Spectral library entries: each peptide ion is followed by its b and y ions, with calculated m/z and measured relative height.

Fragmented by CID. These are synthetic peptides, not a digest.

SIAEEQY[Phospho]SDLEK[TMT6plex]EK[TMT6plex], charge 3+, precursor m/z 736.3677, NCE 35
272.160 7 b(3)
376.276 30 y(1)
401.203 9 b(4)
431.792 48 y(3)++
496.313 46 y(4)++
505.318 26 y(2)
530.246 9 b(5)
552.855 30 y(5)++
610.369 24 y(6)++
653.885 54 y(7)++
658.304 28 b(6)
775.399 100 y(8)++
839.429 22 y(9)++
851.892 15 b(12)++
862.576 2 y(3)
901.334 13 b(7)
903.950 24 y(10)++
916.414 20 b(13)++
968.471 39 y(11)++
1003.990 91 y(12)++
1103.393 4 b(9)
1104.703 4 y(5)
1216.477 2 b(10)
1345.520 4 b(11)

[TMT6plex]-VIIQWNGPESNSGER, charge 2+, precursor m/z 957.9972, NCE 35
304.162 2 y(2)
329.239 65 b(1)
361.183 9 y(3)
442.323 100 b(2)
448.215 5 y(4)
555.407 89 b(3)
562.258 12 y(5)
616.768 2 y(11)++
649.290 63 y(6)
680.797 2 y(12)++
683.465 92 b(4)
737.339 2 y(13)++
778.333 7 y(7)
869.545 67 b(5)
875.385 33 y(8)
932.407 89 y(9)
983.588 44 b(6)
1040.609 35 b(7)
1046.450 58 y(10)
1232.529 98 y(11)
1266.704 31 b(9)
1353.736 6 b(10)
1360.588 44 y(12)
1467.779 7 b(11)
1473.672 55 y(13)
1554.811 4 b(12)
1586.756 43 y(14)
1611.833 1 b(13)
1740.875 21 b(14)

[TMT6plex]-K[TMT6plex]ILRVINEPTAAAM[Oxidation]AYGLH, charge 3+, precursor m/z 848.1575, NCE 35
326.182 3 y(3)
489.246 6 y(4)
560.283 6 y(5)
587.428 6 b(1)
591.429 6 b(6)++
648.450 3 b(7)++
712.971 29 b(8)++
761.498 3 b(9)++
778.355 3 y(7)
787.388 3 y(15)++
812.022 6 b(10)++
813.596 6 b(3)
883.059 15 b(12)++
918.577 21 b(13)++
992.095 15 b(14)++
1027.613 24 b(15)++
1109.145 24 b(16)++
1118.530 6 y(11)
1137.656 41 b(17)++
1194.198 100 b(18)++
1424.935 3 b(8)

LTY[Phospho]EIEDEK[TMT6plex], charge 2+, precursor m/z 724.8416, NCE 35
375.198 2 y(4)++
376.276 69 y(1)
431.740 2 y(5)++
458.169 14 b(3)
505.318 46 y(2)
587.211 50 b(4)
617.776 6 y(7)++
620.345 67 y(3)
668.300 16 y(8)++
700.295 42 b(5)
749.388 100 y(4)
829.338 24 b(6)
862.472 40 y(5)
944.365 22 b(7)
991.515 21 y(6)
1073.407 26 b(8)
1234.544 10 y(7)

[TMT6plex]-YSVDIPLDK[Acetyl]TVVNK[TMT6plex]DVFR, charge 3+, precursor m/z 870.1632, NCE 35
322.187 1 y(2)
393.234 6 b(1)
421.256 24 y(3)
447.274 1 y(5)++
480.266 3 b(2)
504.295 5 y(6)++
536.283 3 y(4)
579.334 9 b(3)
603.364 12 y(8)++
651.861 2 b(9)++
653.888 4 y(9)++
694.361 96 b(4)
738.940 100 y(10)++
751.919 1 b(11)++
796.454 2 y(11)++
807.445 41 b(5)
852.996 10 y(12)++
893.541 3 y(5)
901.522 24 y(13)++
958.064 87 y(14)++
1007.584 6 y(6)
1015.578 10 y(15)++
1017.582 2 b(7)
1037.103 5 b(14)++
1065.112 4 y(16)++
1094.617 57 b(15)++
1106.652 8 y(7)
1108.628 10 y(17)++
1132.609 26 b(8)
1144.151 2 b(16)++
1205.720 4 y(8)
1217.685 16 b(17)++
1302.714 2 b(9)
1306.768 5 y(9)
1476.874 2 y(10)
1591.901 1 y(11)
1802.037 5 y(13)

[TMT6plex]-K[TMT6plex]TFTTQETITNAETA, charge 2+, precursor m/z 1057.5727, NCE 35
587.428 5 b(1)
606.273 1 y(6)
647.874 9 b(7)++
688.476 3 b(2)
698.398 28 b(8)++
754.940 28 b(9)++
805.464 22 b(10)++
835.544 4 b(3)
862.485 46 b(11)++
898.004 79 b(12)++
936.592 6 b(4)
962.525 100 b(13)++
1013.049 51 b(14)++
1037.640 4 b(5)
1165.698 4 b(6)
1294.741 10 b(7)
1395.788 8 b(8)
1508.872 20 b(9)
1609.920 5 b(10)
1723.963 1 b(11)

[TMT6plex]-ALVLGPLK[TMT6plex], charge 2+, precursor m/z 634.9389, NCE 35
301.207 31 b(1)
376.276 29 y(1)
414.291 61 b(2)
484.839 3 y(7)++
489.360 4 y(2)
513.360 100 b(3)
586.413 58 y(3)
643.434 87 y(4)
683.465 44 b(5)
756.518 93 y(5)
780.518 1 b(6)
855.586 37 y(6)
893.602 11 b(7)
968.671 22 y(7)

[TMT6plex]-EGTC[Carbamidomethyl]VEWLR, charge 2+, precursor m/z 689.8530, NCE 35
288.203 11 y(2)
359.213 11 b(1)
416.234 6 b(2)
474.282 54 y(3)
510.750 1 y(8)++
517.282 5 b(3)
603.325 5 y(4)
677.313 12 b(4)
702.393 3 y(5)
776.381 18 b(5)
862.424 8 y(6)
905.424 100 b(6)
963.472 8 y(7)
1020.493 30 y(8)
1091.503 25 b(7)
1204.587 24 b(8)